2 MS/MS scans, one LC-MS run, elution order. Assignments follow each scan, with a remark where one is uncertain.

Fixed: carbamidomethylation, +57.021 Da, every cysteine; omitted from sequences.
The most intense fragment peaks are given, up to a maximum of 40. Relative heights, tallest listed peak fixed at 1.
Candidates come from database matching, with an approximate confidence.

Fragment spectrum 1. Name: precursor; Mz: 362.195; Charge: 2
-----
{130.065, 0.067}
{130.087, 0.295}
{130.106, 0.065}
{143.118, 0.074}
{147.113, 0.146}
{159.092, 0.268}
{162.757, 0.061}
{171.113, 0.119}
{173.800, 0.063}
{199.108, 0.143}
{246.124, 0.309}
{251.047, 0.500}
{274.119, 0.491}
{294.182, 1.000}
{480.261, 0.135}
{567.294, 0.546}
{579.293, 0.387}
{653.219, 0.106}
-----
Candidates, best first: no reliable match

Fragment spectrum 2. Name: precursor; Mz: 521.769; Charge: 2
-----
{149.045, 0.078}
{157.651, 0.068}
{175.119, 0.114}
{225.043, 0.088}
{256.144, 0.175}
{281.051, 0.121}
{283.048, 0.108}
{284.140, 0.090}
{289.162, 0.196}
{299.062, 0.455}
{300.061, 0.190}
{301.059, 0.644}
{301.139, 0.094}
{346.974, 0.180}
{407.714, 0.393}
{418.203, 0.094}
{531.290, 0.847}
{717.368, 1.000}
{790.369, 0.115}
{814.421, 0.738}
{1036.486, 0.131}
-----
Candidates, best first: no peptide assigned

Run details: The biological material was derived from Mus musculus. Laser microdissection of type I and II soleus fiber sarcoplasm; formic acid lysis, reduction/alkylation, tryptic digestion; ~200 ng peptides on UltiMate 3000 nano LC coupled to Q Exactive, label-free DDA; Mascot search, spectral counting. Conditions of this sample: material: soleus muscle fiber sarcoplasm, laser-microdissected; extract: tryptic digest. The digest was prepared with trypsin. Instrument used: Q Exactive.